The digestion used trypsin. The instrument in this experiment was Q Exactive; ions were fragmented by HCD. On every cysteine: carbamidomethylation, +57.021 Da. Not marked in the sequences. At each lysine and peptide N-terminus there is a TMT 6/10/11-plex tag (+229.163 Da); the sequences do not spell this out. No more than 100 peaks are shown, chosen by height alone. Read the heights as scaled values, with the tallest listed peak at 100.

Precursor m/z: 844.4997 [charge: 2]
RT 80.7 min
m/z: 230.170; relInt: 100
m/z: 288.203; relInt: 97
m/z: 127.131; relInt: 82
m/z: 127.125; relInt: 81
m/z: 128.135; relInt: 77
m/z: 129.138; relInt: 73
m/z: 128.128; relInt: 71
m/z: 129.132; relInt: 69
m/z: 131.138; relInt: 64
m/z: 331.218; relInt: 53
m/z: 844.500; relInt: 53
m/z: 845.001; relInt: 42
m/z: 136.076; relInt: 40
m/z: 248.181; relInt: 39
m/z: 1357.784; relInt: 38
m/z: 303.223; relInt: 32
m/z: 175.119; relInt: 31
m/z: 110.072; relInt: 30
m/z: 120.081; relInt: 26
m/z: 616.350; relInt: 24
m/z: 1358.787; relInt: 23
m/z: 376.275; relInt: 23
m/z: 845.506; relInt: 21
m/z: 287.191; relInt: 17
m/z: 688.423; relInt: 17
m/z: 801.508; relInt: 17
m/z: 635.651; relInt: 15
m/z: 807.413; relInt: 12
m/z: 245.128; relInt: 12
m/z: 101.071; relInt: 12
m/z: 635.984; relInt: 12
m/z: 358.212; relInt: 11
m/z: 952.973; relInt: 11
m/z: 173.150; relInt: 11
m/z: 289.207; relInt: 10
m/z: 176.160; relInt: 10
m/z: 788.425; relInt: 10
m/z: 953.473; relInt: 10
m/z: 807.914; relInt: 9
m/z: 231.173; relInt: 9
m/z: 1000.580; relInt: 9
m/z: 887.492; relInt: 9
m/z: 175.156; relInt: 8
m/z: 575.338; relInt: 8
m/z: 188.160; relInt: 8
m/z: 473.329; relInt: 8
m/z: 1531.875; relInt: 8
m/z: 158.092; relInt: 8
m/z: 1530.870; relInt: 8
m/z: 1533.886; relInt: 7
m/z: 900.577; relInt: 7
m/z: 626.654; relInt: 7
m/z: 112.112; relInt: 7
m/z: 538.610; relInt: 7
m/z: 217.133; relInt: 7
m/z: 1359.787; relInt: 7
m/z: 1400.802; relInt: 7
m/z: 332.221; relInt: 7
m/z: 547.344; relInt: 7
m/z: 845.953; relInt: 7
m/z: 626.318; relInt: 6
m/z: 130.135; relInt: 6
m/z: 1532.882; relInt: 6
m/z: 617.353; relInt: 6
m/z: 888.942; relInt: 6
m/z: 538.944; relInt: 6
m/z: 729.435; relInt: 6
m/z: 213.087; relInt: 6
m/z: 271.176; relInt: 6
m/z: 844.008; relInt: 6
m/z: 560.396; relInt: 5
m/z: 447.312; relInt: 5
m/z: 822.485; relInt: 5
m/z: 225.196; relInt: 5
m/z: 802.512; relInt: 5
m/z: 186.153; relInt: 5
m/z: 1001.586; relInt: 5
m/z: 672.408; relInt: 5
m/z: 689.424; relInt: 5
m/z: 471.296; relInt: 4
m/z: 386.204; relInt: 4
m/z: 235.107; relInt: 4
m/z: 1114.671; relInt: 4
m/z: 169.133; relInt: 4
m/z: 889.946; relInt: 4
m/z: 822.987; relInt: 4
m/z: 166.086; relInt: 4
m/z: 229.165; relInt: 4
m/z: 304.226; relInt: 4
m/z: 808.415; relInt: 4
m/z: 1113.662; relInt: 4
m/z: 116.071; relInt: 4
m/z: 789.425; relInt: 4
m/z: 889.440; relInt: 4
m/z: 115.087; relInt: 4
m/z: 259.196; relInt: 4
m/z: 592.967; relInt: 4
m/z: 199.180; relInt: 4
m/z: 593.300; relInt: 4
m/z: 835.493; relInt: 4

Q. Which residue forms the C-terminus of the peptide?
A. Arginine, symbol R.

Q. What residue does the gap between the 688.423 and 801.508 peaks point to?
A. The spacing of 113.085 matches leucine or isoleucine (L/I), whose residue mass is 113.084.

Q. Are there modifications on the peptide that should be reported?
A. Nope.

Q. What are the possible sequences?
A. TPFLLVGTQVDLR (firm)

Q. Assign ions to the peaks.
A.
101.071  imm(Q)
120.081  imm(F)
127.125  reporter ion
127.131  reporter ion
128.128  reporter ion
128.135  reporter ion
129.132  reporter ion
129.138  reporter ion
130.135  reporter ion
131.138  reporter ion
158.092  y1-NH3
175.119  y1
230.170  intact tag
231.173  intact tag 13C
271.176  y2-NH3
288.203  y2
289.207  y2 13C
303.223  a1
304.226  a1 13C
331.218  b1
332.221  b1 13C
358.212  PFL internal
386.204  y3-NH3
471.296  PFLL internal
547.344  a3
575.338  b3
688.423  b4
689.424  b4 13C
788.425  y7
789.425  y7 13C
801.508  b5
802.512  b5 13C
835.493  precursor-H2O++
844.500  precursor++
845.001  precursor++ 13C
845.506  precursor++ 13C2
887.492  y8
900.577  b6
1000.580  y9
1001.586  y9 13C
1113.662  y10
1114.671  y10 13C
1357.784  y12
1358.787  y12 13C
1359.787  y12 13C2
1400.802  b11

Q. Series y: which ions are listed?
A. y1, y2, y7, y8, y9, y10 and y12.

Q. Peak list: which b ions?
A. b1, b3, b4, b5, b6 and b11.

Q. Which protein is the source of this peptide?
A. Cell division control protein 42 homolog (cdc42l, A0A669E8T3), residues 108 to 120 (other genes whose proteins hold it: 1).